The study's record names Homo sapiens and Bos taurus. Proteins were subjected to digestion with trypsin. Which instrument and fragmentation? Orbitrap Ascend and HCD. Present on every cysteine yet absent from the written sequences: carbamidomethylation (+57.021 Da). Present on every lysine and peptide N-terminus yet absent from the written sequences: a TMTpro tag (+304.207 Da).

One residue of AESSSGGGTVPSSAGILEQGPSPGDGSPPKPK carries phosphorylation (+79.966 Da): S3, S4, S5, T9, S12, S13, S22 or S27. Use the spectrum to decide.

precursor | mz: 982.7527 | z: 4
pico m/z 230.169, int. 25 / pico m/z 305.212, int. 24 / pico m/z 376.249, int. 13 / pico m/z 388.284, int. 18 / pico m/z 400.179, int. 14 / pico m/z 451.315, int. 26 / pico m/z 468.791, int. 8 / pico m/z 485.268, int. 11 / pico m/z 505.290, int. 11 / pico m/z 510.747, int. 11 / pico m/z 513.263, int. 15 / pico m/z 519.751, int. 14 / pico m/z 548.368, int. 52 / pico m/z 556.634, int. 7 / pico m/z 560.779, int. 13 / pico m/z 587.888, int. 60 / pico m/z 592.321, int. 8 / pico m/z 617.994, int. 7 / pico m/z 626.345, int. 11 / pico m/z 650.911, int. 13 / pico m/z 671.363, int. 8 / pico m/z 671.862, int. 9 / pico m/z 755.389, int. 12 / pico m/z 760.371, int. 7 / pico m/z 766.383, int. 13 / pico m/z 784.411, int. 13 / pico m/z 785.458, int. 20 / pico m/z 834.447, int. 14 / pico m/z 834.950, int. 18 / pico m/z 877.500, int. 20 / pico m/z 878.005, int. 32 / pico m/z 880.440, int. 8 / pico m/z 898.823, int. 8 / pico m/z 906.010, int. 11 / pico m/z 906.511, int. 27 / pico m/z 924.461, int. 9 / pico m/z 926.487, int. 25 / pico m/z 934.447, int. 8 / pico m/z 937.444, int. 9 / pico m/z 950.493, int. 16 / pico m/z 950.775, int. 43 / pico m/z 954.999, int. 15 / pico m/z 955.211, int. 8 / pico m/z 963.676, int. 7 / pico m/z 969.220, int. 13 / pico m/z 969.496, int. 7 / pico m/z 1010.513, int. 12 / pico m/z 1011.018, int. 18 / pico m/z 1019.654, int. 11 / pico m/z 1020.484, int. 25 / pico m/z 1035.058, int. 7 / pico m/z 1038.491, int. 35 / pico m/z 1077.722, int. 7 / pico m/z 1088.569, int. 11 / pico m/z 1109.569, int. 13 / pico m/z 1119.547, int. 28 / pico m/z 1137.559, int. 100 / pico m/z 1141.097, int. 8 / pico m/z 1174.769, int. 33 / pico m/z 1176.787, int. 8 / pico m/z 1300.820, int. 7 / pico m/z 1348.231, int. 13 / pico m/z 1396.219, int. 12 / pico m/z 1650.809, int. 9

Modified at S27: AESSSGGGTVPSSAGILEQGPSPGDGS[Phospho]PPKPK. A modification at S27 accounts for y10+++ at 556.634 and y10++ at 834.447, whereas one at S22 does not. It is S27, and not S13, that fits y10++ at 834.447, y12++ at 926.487 and y13++ at 954.999. Ion(s) y10++ at 834.447, y12++ at 926.487 and y13++ at 954.999: match for S27, no match for S12.

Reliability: very strong, 99%
Assignments: {"tag ion": 305.212, "b1+": 376.249, "int(PSSAG)": 400.179, "y1+": 451.315, "b2+": 505.290, "int(PSSAGI)": 513.263, "y2+": 548.368, "y10+++": 556.634, "y5++": 587.888, "b3+": 592.321, "y12+++": 617.994, "y7-H3PO4++": 650.911, "b5+": 766.383, "y10-H3PO4++": 785.458, "y10++": 834.447, "y10++ M+1": 834.950, "y12-H3PO4++": 877.500, "y12-H3PO4++ M+1": 878.005, "y13-H3PO4++": 906.010, "y12++": 926.487, "b8+": 937.444, "y13++": 954.999, "y14-NH3++": 1010.513, "y14-NH3++ M+1": 1011.018, "b9-H2O+": 1020.484, "b9+": 1038.491, "y4+": 1077.722, "a10+": 1109.569, "b10-H2O+": 1119.547, "b10+": 1137.559, "y5+": 1174.769, "y7-H3PO4+": 1300.820, "y22++": 1396.219}